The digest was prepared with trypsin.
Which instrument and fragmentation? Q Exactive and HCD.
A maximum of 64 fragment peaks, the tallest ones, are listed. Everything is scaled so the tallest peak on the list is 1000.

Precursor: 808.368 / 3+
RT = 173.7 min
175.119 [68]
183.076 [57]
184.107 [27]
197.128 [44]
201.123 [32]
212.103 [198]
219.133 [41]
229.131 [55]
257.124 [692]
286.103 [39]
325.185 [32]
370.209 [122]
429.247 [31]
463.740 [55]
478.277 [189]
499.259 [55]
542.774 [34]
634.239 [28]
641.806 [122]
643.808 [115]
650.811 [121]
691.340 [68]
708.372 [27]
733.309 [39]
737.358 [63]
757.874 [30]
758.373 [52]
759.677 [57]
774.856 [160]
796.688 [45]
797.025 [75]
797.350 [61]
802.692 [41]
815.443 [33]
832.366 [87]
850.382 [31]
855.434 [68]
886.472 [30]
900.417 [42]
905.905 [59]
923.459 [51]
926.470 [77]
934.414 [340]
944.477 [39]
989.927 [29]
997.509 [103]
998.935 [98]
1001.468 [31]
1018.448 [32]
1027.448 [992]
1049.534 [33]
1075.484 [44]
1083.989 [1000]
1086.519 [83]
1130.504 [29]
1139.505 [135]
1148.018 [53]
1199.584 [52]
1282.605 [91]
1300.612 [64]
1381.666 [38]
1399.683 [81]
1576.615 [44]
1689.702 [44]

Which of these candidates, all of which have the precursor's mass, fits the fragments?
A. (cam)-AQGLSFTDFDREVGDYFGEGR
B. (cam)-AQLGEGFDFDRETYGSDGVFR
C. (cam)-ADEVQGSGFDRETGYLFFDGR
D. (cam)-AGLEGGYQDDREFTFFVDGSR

Candidate B.

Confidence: 85%
Ion assignments:
m/z 175.119: y1
m/z 229.131: a2
m/z 257.124: b2
m/z 370.209: b3
m/z 478.277: y4
m/z 643.808: y11++
m/z 737.358: y7
m/z 774.856: y13++
m/z 802.692: p-NH3+++
m/z 832.366: y14++
m/z 900.417: y8
m/z 905.905: y15++
m/z 934.414: y16++
m/z 989.927: y17-H2O++
m/z 998.935: y17++
m/z 1001.468: y9
m/z 1018.448: y18-H2O++
m/z 1027.448: y18++
m/z 1075.484: y19-NH3++
m/z 1083.989: y19++
m/z 1130.504: y10
m/z 1139.505: y20-NH3++
m/z 1148.018: y20++